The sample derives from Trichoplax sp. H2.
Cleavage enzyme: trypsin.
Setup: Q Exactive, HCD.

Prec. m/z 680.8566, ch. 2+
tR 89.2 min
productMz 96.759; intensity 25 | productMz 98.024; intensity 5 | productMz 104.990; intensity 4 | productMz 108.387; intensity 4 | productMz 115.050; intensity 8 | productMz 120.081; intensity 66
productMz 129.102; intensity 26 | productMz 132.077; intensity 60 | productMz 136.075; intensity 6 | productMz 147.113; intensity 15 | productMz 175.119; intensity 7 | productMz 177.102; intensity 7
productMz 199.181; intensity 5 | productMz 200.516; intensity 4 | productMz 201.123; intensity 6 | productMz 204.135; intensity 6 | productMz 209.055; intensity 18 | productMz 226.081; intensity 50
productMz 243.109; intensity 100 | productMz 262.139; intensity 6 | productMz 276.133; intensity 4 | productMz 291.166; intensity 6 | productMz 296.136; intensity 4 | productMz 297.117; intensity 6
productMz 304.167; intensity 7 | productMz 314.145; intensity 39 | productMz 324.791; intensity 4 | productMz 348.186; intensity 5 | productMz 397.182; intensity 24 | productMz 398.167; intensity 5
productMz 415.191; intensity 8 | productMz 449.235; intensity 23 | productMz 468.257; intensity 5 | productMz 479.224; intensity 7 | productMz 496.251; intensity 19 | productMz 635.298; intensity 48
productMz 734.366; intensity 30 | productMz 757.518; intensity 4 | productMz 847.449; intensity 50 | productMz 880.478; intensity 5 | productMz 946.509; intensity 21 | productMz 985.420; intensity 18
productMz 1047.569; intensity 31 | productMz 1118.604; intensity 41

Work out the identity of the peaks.
y(1) +K at 147.113; y(2) +G at 204.135; y(3) +S at 291.166; y(4) +G at 348.186; y(5) +T at 449.235; y(7) +GE at 635.298; y(8) +V at 734.366; y(9) +L at 847.449; y(11) +TV at 1047.569; y(12) +A at 1118.604; b(2) +NQ at 243.109; b(3) +A at 314.145; b(4) +T at 415.191; y(1)-H2O at 129.102; b(2)-NH3 at 226.081; b(3)-H2O at 296.136; b(3)-NH3 at 297.117; b(4)-H2O at 397.182; b(4)-NH3 at 398.167; b(5)-H2O at 496.251; internal-TV at 201.123

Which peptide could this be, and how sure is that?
{"NQATVLVGETGSGK": 0.99}

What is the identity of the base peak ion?
What appears at m/z 243.109 is b(2), namely the first 2 residues (NQ), charge 1+.

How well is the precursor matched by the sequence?
Error -0.6 ppm vs. calculated m/z 680.8570.

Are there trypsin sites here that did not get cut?
Zero missed sites.